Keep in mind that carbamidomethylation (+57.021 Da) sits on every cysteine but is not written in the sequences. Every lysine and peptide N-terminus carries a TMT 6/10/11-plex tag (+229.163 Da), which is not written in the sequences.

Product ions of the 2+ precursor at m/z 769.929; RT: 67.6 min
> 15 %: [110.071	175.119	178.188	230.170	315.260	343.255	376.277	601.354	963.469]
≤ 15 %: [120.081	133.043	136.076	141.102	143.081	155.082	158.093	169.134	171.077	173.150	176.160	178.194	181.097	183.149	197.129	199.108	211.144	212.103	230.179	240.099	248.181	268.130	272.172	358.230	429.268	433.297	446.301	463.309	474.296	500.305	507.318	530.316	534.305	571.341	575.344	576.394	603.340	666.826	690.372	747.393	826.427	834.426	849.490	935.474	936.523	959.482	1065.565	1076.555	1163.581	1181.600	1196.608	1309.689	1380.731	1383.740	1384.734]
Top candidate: IMESGSELSK (confidence 99%)
Mods: only the fixed ones | Formula: C60[13C]8H117N13[15N]2O22S | Share of listed intensity explained: 47% | Bond coverage: 9 of 9 | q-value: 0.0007 | Protein: CCR4-NOT transcription complex subunit 9 (CNOT9, Q92600) | Location: 170-179 | Residues the ladder does not order: none
Assignments:
- whole tag, 230.17
- b1, 343.26
- y1, 376.28
- a1, 315.26
- b7, 963.47
- y2, 463.31
- y3, 576.39
- b3, 603.34
- y9, 1196.61
- b2, 474.30
- y7, 936.52
- b8, 1076.56
- y8, 1065.57
- a7, 935.47
- b4, 690.37
- b5, 747.39
- a3, 575.34
- y6, 849.49
- a2, 446.30
- b6, 834.43
- b9, 1163.58

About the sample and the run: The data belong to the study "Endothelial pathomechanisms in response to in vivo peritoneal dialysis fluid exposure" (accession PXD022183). Taxon: Homo sapiens. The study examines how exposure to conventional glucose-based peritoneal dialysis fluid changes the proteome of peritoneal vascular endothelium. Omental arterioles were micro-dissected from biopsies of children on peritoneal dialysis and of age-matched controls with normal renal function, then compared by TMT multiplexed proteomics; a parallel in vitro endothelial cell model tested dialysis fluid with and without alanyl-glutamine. Cleaved with trypsin. Spectra were acquired by HCD fragmentation; the instrument was Q Exactive.